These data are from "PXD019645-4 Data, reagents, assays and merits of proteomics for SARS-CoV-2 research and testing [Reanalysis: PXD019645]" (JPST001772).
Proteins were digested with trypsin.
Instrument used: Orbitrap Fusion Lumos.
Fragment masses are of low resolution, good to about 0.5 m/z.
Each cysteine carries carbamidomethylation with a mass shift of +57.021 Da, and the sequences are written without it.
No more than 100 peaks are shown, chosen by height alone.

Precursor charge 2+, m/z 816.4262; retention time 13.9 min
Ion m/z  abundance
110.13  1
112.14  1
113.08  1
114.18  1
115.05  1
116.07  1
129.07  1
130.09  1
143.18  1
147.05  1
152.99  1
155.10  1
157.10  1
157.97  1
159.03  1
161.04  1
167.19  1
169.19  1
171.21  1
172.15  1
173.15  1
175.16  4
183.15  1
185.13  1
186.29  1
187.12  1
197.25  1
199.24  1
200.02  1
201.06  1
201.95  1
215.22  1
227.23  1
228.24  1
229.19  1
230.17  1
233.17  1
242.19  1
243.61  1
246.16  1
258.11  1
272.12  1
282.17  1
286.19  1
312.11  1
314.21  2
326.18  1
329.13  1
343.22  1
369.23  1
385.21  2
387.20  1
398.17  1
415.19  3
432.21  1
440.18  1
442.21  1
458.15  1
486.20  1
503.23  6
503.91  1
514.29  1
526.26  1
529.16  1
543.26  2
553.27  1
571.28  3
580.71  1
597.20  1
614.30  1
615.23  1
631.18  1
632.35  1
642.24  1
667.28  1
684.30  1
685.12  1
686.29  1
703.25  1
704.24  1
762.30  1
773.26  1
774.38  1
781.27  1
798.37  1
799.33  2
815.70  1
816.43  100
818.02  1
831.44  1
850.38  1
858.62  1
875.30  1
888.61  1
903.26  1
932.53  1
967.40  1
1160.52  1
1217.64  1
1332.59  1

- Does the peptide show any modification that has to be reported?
  No.

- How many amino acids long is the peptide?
  A total of 16 residues.

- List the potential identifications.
  LSVDGPMTFLGGNPVK
Conf.: very high
Other contenders: -

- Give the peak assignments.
  129.07 = y1-H2O; 130.09 = y1-NH3; 147.05 = y1; 173.15 = a2; 183.15 = b2-H2O; 201.06 = b2; 229.19 = y2-NH3; 246.16 = y2; 272.12 = a3; 282.17 = b3-H2O; 326.18 = y3-NH3; 343.22 = y3; 387.20 = a4; 398.17 = b4-NH3; 415.19 = b4; 440.18 = y4-NH3; 514.29 = y5; 553.27 = y6-H2O; 571.28 = y6; 684.30 = y7; 685.12 = y7 13C; 831.44 = y8; 932.53 = y9; 1160.52 = y11; 1217.64 = y12; 1332.59 = y13

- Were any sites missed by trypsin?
  Count: 0.